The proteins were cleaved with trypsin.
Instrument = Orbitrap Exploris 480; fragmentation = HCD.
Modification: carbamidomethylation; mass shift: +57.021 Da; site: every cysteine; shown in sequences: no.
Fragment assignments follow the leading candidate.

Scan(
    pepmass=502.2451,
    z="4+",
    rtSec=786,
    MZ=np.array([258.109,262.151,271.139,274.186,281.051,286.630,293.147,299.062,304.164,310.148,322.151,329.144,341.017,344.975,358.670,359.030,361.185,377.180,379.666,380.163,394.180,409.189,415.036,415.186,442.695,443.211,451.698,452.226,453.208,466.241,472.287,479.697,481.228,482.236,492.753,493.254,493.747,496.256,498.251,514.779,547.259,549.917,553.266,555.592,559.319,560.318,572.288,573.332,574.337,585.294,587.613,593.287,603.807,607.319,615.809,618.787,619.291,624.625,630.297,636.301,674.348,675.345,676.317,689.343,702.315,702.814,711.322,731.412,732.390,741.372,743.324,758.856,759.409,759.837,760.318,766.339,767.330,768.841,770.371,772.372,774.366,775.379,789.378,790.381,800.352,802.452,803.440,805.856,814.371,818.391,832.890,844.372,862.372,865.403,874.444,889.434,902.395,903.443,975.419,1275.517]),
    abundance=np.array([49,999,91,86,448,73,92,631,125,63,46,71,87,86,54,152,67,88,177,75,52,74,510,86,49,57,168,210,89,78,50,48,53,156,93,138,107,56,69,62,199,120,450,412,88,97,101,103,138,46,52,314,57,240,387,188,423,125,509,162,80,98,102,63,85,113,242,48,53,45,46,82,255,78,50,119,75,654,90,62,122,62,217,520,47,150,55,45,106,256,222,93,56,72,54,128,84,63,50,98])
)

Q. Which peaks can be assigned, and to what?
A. y(2) = 262.151, y(3) = 377.180, y(7)^2 = 453.208, b(9)-H2O^2 = 492.753, y(9)^2 = 553.266, y(14)^3 = 555.592, y(15)^3 = 593.287, y(10)^2 = 618.787, y(16)^3 = 636.301, y(12)-H2O^2 = 702.315, y(12)-NH3^2 = 702.814, y(12)^2 = 711.322, y(13)-H2O^2 = 759.837, y(6)-NH3 = 760.318, y(13)^2 = 768.841, y(14)^2 = 832.890, y(15)^2 = 889.434

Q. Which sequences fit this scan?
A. VEIKDGQMTVQREDDSR
Reliability: very high, 99%
Next best: n/a

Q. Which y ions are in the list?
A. y2, y3, y7, y9, y10, y12, y13, y14, y15 and y16.

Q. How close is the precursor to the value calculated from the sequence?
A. Error in ppm: -1.1 (calculated m/z 502.2456).

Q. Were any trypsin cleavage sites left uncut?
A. 2, located after K4 and R12.